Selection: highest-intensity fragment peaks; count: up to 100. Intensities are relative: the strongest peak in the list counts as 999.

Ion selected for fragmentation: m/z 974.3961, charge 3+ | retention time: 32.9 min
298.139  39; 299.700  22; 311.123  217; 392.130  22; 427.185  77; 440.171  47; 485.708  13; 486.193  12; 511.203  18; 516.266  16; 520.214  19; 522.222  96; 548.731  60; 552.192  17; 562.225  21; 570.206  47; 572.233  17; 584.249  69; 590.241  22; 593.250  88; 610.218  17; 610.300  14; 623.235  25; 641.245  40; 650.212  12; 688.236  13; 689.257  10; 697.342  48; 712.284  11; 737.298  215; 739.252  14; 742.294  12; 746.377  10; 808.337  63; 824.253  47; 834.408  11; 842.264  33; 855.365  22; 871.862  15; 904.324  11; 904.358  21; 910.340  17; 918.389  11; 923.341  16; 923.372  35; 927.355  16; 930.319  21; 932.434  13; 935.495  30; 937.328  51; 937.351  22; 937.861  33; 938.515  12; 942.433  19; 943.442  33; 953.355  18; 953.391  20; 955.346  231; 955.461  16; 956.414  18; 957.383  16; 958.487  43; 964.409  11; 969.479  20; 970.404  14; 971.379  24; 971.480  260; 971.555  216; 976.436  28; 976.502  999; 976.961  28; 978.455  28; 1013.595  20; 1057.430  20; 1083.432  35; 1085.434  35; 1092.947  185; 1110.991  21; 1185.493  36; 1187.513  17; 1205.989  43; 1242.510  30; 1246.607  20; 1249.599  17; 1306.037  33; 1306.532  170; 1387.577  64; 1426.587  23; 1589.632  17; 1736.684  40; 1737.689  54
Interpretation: IGEHMSGGSGGGSAPGGGSEGGSDQAPEAEYE
Estimated confidence: 90%
Mods: none
Theoretical neutral mass: 2920.1690 Da
Matched intensity: 29%
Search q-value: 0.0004
Observed mass: 2920.166 Da
Termini: one end was not made by the enzyme
Order not fixed by the main ion series: I1-G11, G12-A14, P15-Q25, P27-E28
Ions assigned: 298.139 [int. APE], 311.123 [y2+], 427.185 [int. PEAE], 440.171 [y3+], 485.708 [b11++], 511.203 [y4+], 548.731 [b13-H2O++], 584.249 [b14-H2O++], 593.250 [b14++], 737.298 [y6+], 808.337 [y7+], 918.389 [y8-H2O+], 970.404 [b11+], 1057.430 [b25++], 1092.947 [b26++], 1185.493 [b14+], 1205.989 [b28++], 1306.037 [b30++], 1387.577 [b31++], 1736.684 [y18+], 1737.689 [y18+ iso1]

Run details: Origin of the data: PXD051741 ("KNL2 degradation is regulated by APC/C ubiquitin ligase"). In terms of species, the sample is from Arabidopsis thaliana. The sample: extract: IgG bead affinity purification, in-gel tryptic digest. Proteolysis: trypsin. The peptides were measured on maXis.